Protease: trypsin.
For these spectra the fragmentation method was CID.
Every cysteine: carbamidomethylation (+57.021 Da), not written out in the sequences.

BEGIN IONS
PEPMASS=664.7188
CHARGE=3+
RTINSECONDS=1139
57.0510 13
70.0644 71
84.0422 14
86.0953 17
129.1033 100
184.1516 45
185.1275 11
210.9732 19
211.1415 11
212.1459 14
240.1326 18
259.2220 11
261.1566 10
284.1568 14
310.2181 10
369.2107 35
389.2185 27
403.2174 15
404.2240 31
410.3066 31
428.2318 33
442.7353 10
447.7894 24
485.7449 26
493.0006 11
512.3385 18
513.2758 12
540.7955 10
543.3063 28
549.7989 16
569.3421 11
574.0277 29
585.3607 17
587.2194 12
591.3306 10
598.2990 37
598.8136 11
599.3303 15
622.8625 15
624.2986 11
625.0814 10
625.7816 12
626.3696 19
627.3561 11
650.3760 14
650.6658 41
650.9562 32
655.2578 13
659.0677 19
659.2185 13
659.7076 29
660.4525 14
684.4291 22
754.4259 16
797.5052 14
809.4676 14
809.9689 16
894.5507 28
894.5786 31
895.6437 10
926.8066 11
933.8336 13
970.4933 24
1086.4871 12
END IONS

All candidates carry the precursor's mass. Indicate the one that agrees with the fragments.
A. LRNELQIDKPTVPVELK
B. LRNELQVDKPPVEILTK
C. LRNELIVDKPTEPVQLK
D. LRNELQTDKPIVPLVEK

D, peptide LRNELQTDKPIVPLVEK.

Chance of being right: 0.99
Marked peaks: 70.0644: Imm-P; 86.0953: Imm-L/I; 129.1033: y1-H2O; 428.2318: b7^2+; 447.7894: y8^2+; 485.7449: b8^2+; 513.2758: b4; 540.7955: b9-H2O^2+; 549.7989: b9^2+; 569.3421: y10^2+; 585.3607: y5; 626.3696: b5; 684.4291: y6; 754.4259: b6; 797.5052: y7; 809.4676: b14^2+; 809.9689: b14^2+ iso1; 894.5786: y8; 970.4933: b8